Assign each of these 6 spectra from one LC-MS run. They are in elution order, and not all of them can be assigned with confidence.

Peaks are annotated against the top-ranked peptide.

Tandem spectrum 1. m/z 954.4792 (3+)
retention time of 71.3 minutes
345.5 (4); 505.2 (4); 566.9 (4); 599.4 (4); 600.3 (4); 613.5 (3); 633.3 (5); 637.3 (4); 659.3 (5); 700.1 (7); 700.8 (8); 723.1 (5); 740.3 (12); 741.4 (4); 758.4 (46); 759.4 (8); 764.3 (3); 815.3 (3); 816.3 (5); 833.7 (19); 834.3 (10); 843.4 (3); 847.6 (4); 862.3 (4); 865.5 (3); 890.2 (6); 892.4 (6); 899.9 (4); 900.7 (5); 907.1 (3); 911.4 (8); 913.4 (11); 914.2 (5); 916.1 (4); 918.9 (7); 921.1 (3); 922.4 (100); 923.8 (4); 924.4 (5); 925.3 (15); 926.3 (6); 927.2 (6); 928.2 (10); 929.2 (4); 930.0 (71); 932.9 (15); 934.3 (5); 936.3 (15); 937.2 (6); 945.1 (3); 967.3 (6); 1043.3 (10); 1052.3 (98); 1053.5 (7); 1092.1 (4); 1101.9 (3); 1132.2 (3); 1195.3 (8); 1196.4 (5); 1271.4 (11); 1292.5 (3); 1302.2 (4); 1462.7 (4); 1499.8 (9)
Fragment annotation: y5 at 505.2, y7 at 633.3, y8 at 764.3, y10 at 922.4, y15++ at 700.1, y18++ at 833.7, y19++ at 862.3, y20++ at 918.9, y21++ at 967.3, y23++ at 1052.3, y24++ at 1101.9, b4 at 659.3, b5 at 758.4, b7 at 928.2, b11 at 1292.5, b13 at 1462.7, y23-H2O++ at 1043.3, b5-H2O at 740.3, b7-NH3 at 911.4, b5-H2O isotope at 741.4, b5 isotope at 759.4, b7 isotope at 929.2
Plausible peptides:
1. (+229.16)-QTISVP(+15.99)GPP(+15.99)GPP(+15.99)GPP(+15.99)GPP(+15.99)GTMGASSGVR - likely, 70%

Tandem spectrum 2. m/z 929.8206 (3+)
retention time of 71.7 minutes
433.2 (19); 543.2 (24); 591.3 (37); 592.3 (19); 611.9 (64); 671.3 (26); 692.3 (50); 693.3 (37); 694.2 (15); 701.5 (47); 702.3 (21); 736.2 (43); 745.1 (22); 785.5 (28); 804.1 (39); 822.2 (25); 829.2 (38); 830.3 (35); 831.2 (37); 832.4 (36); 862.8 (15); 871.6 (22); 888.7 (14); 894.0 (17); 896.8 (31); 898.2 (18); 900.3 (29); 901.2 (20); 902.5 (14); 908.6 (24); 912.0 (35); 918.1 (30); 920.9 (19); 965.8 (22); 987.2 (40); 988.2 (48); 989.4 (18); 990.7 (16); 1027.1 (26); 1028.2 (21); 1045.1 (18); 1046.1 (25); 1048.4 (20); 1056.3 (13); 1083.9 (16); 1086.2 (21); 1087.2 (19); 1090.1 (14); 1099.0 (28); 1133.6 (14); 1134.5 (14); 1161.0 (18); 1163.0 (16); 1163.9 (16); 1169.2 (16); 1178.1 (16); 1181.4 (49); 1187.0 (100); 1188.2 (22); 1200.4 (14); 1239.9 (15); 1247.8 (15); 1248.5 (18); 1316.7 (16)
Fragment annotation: y2 at 433.2, y4 at 591.3, y5 at 692.3, y6 at 829.2, y7 at 900.3, y8 at 987.2, b3 at 543.2, b4 at 671.3, b5 at 831.2, b11++ at 745.1, b17++ at 1048.4, b18++ at 1099.0, b20++ at 1178.1, b11-H2O++ at 736.2, b18-H2O++ at 1090.1, b19-H2O++ at 1133.6, b20-H2O++ at 1169.2, y4 isotope at 592.3, y7 isotope at 901.2
Plausible peptides:
1. (+229.16)-EAIQC(+57.02)VDN(+0.98)NQSVLVSAHTSAGK(+229.16) - unlikely, 30%
2. (+229.16)-EAIQC(+57.02)VDNN(+0.98)QSVLVSAHTSAGK(+229.16) - unlikely, 20%
3. (+229.16)-EAIQC(+57.02)VDNNQSVLVSAHTSAGK(+229.16) with an M+1 precursor - unlikely, 20%
4. (+229.16)-EAIQ(+0.98)C(+57.02)VDNNQSVLVSAHTSAGK(+229.16) - unlikely, 10%

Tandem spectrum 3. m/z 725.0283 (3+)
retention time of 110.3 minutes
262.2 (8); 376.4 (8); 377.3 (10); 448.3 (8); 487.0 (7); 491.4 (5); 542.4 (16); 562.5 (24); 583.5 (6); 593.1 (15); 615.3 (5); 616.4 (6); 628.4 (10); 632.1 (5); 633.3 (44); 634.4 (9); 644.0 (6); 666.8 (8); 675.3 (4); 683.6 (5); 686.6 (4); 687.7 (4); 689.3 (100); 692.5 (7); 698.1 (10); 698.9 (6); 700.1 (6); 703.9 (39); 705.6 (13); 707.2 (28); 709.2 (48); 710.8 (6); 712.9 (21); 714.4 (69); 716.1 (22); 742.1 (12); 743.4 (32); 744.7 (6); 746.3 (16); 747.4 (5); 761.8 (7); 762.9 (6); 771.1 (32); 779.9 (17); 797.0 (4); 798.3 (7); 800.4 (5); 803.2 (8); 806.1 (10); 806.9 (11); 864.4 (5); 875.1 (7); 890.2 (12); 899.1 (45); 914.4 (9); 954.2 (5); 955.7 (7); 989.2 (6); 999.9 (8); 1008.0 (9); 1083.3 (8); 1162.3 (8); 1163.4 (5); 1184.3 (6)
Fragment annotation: y2 at 262.2, y3 at 377.3, y4 at 448.3, y5 at 562.5, y6 at 633.3, y7 at 746.3, y13++ at 716.1, b3 at 628.4, b4 at 743.4, b7++ at 542.4, b8++ at 593.1, b10++ at 714.4, b11++ at 771.1, b12++ at 806.9, b14++ at 899.1, b16++ at 999.9, y6-H2O at 615.3, y6-NH3 at 616.4, b10-H2O++ at 705.6, b14-H2O++ at 890.2, y16-NH3++ or y16-H2O++ at 914.4, y6 isotope at 634.4, y7 isotope at 747.4
Plausible peptides:
1. (+229.16)-VWLDPNETNEIANAN(+0.98)SR - likely, 80%
2. (+229.16)-VWLDPNETNEIAN(+0.98)ANSR - unlikely, 5%
The site of the modification is ambiguous.

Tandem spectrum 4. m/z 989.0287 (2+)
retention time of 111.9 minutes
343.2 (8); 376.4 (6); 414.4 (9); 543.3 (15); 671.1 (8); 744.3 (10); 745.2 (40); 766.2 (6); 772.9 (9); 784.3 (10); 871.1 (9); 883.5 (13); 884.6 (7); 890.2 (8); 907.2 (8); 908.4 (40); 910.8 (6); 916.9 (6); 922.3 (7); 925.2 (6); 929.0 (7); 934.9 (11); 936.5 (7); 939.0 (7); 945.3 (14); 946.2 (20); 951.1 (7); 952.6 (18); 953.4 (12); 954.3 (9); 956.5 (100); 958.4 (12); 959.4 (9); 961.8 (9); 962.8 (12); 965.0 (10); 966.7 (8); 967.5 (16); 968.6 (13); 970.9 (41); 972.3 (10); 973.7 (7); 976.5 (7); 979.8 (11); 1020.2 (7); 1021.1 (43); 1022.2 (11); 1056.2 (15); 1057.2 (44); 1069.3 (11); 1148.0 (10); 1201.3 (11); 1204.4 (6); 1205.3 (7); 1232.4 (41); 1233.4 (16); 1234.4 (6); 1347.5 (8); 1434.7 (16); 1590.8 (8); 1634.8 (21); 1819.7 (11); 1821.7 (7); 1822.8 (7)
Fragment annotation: y8 at 956.5, y9 at 1069.3, y10 at 1232.4, y12 at 1434.7, y14 at 1634.8, b1 at 343.2, b2 at 414.4, b3 at 543.3, b5 at 745.2, b6 at 908.4, b12 at 1590.8, b6-H2O at 890.2, y11 or b10 at 1347.5, parent-H2O++ at 979.8, y10 isotope at 1233.4
Plausible peptides:
1. (+229.16)-IAQ(+0.98)SDYIPTQQDVLR - confident, 99%

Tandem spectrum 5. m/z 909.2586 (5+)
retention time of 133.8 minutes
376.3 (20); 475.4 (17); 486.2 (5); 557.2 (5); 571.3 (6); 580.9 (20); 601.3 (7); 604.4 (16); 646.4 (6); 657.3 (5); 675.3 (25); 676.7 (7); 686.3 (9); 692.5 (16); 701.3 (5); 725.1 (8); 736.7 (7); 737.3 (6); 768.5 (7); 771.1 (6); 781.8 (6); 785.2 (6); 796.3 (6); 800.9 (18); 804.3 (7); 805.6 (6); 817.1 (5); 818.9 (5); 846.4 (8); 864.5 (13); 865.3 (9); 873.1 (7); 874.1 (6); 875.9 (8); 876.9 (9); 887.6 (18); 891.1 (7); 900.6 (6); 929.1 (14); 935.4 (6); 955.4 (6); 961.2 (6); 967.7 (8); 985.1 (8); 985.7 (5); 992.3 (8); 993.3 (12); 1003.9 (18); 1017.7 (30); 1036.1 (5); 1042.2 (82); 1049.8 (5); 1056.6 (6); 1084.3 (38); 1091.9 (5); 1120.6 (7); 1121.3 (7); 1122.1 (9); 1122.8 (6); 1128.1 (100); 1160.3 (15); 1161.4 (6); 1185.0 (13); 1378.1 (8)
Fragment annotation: y1 at 376.3, y2 at 475.4, y3 at 604.4, y4 at 675.3, y5 at 804.3, y6 at 935.4, y8++ at 580.9, y9++ at 646.4, b8++ at 601.3, b12++ at 800.9, b14++ at 929.1, b15++ at 993.3, b17++ at 1121.3, b18++ at 1185.0
Plausible peptides:
1. (+229.16)-TQHEEFVTSLAQQQQQQQQQQQQLQMPQMEAEVK(+229.16) with an M+1 precursor - probable, 85%

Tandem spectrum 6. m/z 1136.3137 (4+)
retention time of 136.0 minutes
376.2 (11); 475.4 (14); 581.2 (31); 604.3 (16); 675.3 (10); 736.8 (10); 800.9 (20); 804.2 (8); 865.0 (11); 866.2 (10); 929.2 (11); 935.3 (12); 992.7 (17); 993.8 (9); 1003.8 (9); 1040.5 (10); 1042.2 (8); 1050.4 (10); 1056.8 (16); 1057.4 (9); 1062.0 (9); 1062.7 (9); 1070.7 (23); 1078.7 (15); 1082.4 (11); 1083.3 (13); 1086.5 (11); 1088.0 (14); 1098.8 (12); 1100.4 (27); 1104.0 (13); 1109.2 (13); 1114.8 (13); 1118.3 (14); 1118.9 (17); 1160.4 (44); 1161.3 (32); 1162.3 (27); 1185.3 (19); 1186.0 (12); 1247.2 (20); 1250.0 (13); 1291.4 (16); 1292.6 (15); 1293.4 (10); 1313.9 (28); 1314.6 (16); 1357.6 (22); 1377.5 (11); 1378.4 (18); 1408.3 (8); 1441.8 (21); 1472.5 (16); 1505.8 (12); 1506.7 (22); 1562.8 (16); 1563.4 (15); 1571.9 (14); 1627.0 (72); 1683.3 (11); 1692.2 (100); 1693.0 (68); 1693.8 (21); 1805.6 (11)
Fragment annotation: y1 at 376.2, y3 at 604.3, y4 at 675.3, y5 at 804.2, y6 at 935.3, y8 at 1160.4, y8++ at 581.2, y9 at 1291.4, b7 at 1100.4, b11 at 1472.5, b11++ at 736.8, b12++ at 800.9, b13++ at 865.0, b14++ at 929.2, b16++ at 1057.4, b18++ at 1185.3, b20++ at 1313.9, b21++ at 1377.5, b22++ at 1441.8, b23++ at 1505.8, b26++ at 1692.2, b7-H2O at 1082.4, b7-NH3 at 1083.3, y8 isotope at 1161.3, y9 isotope at 1292.6
Plausible peptides:
1. (+229.16)-TQHEEFVTSLAQQQ(+0.98)QQQQQQQQQLQMPQMEAEVK(+229.16) - unlikely, 15%
2. (+229.16)-TQHEEFVTSLAQQQQ(+0.98)QQQQQQQQLQMPQMEAEVK(+229.16) - unlikely, 15%
3. (+229.16)-TQHEEFVTSLAQQQQQ(+0.98)QQQQQQQLQMPQMEAEVK(+229.16) - unlikely, 15%
4. (+229.16)-TQHEEFVTSLAQQQQQQQQ(+0.98)QQQQLQMPQMEAEVK(+229.16) - unlikely, 10%
The site of the modification is ambiguous.

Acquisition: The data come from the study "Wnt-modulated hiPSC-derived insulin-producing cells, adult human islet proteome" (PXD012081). Material from Homo sapiens was analysed. Digestion: trypsin. The measurements used Orbitrap Fusion as the mass spectrometer and CID for fragmentation. Low-resolution MS/MS; allow 0.5 m/z on fragment masses.